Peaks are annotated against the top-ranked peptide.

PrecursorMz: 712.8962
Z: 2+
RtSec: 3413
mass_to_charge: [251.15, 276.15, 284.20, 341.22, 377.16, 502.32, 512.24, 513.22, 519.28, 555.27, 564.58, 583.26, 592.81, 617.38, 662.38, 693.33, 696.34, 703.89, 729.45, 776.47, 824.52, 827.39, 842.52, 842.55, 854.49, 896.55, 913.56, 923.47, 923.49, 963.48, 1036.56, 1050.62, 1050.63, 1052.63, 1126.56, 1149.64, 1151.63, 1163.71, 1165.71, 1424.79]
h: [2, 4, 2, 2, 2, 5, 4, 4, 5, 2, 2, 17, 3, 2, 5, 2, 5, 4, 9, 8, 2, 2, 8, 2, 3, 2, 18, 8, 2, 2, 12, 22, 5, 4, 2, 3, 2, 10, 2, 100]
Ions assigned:
y2 +EK 276.15
y4 +IL 502.32
y6 +LN 729.45
y7 +I 842.52
y8 +A 913.56
y9 +H 1050.63
y10 +L 1163.71
y11^2 +C[+57.0215] 662.38
b4 512.24
b5 +A 583.26
b6 +I 696.34
b8 +LN 923.47
b9 +I 1036.56
b10 +L 1149.64
y7-H2O 824.52
y8-NH3 896.55
prec-H2O^2 703.89
prec 1424.79
LH internal 251.15
ILN internal 341.22
Call: TC[+57.0215]LHAILNILEK
Match confidence: 99%
Modified residues: carbamidomethylation on C2; Chemical formula: C63H109N17O18S; Monoisotopic mass: 1423.7857 Da; Error: -5.5 ppm; Explained intensity: 75%; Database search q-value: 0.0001; Protein match: Nuclear pore complex protein Nup205 (NUP205, Q92621); Location: 1031-1042; Organism: Homo sapiens; Observed mass: 1423.778 Da; Order not fixed by the main ion series: L7-N8, E11-K12

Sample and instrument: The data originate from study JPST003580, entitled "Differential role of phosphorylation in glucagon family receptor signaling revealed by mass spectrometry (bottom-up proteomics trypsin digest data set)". Species of origin: Homo sapiens. Sample details: strain: FreeStyle 293-F; material: cells; treatment: vehicle (DMSO); time: 10 min. Protein cleavage by trypsin.